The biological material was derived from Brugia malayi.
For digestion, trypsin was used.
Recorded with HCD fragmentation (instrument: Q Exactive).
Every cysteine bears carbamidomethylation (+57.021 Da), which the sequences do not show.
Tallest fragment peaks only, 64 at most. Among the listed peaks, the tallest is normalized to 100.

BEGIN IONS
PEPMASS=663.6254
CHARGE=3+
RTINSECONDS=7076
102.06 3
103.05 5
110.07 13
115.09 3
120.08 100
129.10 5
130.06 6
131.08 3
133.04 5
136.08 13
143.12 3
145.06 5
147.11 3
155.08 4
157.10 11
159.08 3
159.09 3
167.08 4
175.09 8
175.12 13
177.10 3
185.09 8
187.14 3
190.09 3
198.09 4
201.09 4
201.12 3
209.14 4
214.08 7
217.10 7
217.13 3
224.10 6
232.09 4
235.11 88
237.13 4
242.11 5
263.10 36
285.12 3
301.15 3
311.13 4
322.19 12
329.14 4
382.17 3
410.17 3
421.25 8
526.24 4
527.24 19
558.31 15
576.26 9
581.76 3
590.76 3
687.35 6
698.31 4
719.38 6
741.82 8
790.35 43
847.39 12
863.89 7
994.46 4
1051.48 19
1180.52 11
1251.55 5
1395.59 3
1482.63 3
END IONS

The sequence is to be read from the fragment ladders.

The precursor, m/z 663.6254 with charge state 3+, has neutral mass 1987.854 Da.

The y series is read from the C-terminus and starts from water plus a proton (19.018):
y1 175.12: +156.10 = R
y2 322.19: +147.07 = F
y3 421.25: +99.06 = V
y4 558.31: +137.06 = H
y5 687.35: +129.04 = E
y6 847.39: +160.04 = C(+57.02)
y7 994.46: +147.07 = F
y8 1051.48: +57.02 = G
y9 1180.52: +129.04 = E
y10 1251.55: +71.03 = A
Last y -> MH+ (whole peptide): 737.31 = a gap that this step does not resolve

The b-ion series, read from the N-terminus, with a start of 1.007 (one proton):
b2 263.10: +262.09 = a gap (could be D + F, or M + M, in either order)
b3 410.17: +147.07 = F

Given the precursor mass, the b ion at 410.17 and the y ion at 1251.55 break bonds that are 328.15 apart: a gap that this step does not resolve

Result: [262.09 Da]F[328.15 Da]AEGFCEHVFR, incomplete where a mass is shown.

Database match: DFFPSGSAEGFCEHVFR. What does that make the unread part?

262.09 = DF (calculated 262.095)
328.15 = PSGS (calculated 328.138)
Calculated mass 1987.852 Da; observed 1987.854 Da.

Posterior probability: 99%
Ions assigned:
* 102.06 = Imm-E
* 110.07 = Imm-H
* 120.08 = Imm-F
* 131.08 = int(SA-CO)
* 133.04 = Imm-C(cam)
* 145.06 = int(SG)
* 157.10 = int(PS-CO)
* 159.08 = int(SA)
* 167.08 = int(PS-H2O)
* 175.12 = y1
* 185.09 = int(PS)
* 201.09 = int(AE)
* 209.14 = int(HV-CO)
* 214.08 = int(SGS-H2O)
* 224.10 = int(PSG-H2O)
* 232.09 = int(SGS)
* 235.11 = a2
* 237.13 = int(HV)
* 242.11 = int(PSG)
* 263.10 = b2
* 322.19 = y2
* 329.14 = int(PSGS)
* 382.17 = a3
* 410.17 = b3
* 421.25 = y3
* 526.24 = y8++
* 527.24 = y14+++
* 558.31 = y4
* 576.26 = y15+++
* 581.76 = y9-H2O++
* 590.76 = y9++
* 687.35 = y5
* 698.31 = y12++
* 741.82 = y13++
* 790.35 = y14++
* 847.39 = y6
* 863.89 = y15++
* 994.46 = y7
* 1051.48 = y8
* 1180.52 = y9
* 1251.55 = y10